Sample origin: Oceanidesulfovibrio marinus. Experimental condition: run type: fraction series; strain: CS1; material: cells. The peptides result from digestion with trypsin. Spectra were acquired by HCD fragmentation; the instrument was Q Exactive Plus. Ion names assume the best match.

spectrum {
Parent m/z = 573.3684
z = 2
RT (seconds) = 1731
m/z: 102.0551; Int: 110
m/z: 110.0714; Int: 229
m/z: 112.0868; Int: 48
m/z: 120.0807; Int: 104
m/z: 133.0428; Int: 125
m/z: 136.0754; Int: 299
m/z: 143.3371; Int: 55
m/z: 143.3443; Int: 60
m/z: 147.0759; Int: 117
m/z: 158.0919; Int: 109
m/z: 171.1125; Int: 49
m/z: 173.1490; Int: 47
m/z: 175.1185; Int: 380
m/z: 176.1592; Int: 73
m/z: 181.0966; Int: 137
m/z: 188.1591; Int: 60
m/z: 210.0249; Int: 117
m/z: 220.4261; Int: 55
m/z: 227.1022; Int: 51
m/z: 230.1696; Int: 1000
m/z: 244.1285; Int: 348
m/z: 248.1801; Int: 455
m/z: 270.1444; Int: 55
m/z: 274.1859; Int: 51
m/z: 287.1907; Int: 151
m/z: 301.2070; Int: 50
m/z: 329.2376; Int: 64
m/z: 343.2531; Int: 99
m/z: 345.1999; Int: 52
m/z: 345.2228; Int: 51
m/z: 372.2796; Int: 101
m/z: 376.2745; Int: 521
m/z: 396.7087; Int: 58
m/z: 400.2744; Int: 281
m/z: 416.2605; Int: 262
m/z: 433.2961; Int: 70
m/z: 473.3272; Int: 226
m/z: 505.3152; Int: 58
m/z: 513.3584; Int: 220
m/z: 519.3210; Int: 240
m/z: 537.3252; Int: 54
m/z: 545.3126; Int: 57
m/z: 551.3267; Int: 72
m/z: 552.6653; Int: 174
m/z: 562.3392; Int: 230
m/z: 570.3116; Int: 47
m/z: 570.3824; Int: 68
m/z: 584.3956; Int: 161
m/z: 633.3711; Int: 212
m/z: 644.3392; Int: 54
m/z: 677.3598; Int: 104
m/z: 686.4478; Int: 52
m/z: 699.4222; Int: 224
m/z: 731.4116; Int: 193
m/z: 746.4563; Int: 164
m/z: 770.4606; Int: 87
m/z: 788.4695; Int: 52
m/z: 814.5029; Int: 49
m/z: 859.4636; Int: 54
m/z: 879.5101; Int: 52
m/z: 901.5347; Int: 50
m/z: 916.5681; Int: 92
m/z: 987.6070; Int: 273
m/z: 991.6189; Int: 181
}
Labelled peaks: [(376.2745, "y1+"), (505.3152, "y2+"), (562.3392, "y3+"), (633.3711, "y4+"), (746.4563, "y5+"), (287.1907, "b1+"), (400.2744, "b2+"), (513.3584, "b3+"), (584.3956, "b4+"), (770.4606, "b6+"), (545.3126, "y3-NH3+"), (372.2796, "a2+"), (230.1696, "intact tag")]
Best match: [TMT6plex]-GLLAGQ[Deamidated]K[TMT6plex] - 0.99
PTMs: a TMT 6/10/11-plex tag on the N-terminus, deamidation on Q6 and a TMT 6/10/11-plex tag on K7
Formula: C46[13C]8H94N10[15N]2O14
Cleavages seen: 6 of 6
Protein match: Small ribosomal subunit protein uS8 (rpsH, A0A6P1ZCN8)
Residues: 106-112
Order taken from the database: none